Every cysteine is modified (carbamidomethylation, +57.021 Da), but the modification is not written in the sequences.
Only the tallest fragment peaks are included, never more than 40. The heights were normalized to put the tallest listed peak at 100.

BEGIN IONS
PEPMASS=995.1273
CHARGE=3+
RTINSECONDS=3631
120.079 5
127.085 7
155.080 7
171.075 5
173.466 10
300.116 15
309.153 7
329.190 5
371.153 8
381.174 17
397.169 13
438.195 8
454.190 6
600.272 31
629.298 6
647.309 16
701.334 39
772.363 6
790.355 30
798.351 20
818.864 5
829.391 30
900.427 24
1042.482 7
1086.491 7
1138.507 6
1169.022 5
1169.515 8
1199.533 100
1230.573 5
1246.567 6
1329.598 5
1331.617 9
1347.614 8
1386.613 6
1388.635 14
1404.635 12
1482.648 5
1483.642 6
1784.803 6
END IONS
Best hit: GPPGPPGSP[Oxidation]GPQGFTGPPGEP[Oxidation]GEAGAP[Oxidation]GAMGPR (less likely)
Neutral mass: 2982.360 Da
Peak identities: 120.079 = imm F, 127.085 = a2+, 155.080 = b2+, 171.075 = internal P[Oxidation]G, 300.116 = internal GEP[Oxidation], 309.153 = b4+, 329.190 = y3+, 371.153 = internal P[Oxidation]GEA, 381.174 = internal PPGE, 397.169 = internal PGEP[Oxidation], 454.190 = internal PGEP[Oxidation]G, 600.272 = y13++, 629.298 = b8-H2O+, 647.309 = b8+, 701.334 = y7+, 772.363 = y8+, 790.355 = y17++, 818.864 = y18++, 829.391 = y9+, 900.427 = y10+, 1042.482 = b12+, 1086.491 = y12+, 1169.022 = y25++, 1169.515 = y25++ 13C, 1199.533 = y13+, 1246.567 = b14+, 1329.598 = b15-H2O+, 1347.614 = b15+, 1404.635 = b16+, 1482.648 = y16+, 1483.642 = y16+ 13C, 1784.803 = b20+

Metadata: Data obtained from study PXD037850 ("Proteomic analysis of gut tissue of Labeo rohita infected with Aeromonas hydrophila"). Sample origin: Labeo rohita. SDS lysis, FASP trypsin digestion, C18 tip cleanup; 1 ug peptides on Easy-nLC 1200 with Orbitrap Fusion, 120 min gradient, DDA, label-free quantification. Experimental condition: material: intestine tissue; treatment: vehicle (PBS injection); time: 48 hours post infection. Peptides were produced with trypsin as the protease. The instrument in this experiment was Orbitrap Fusion; ions were fragmented by HCD.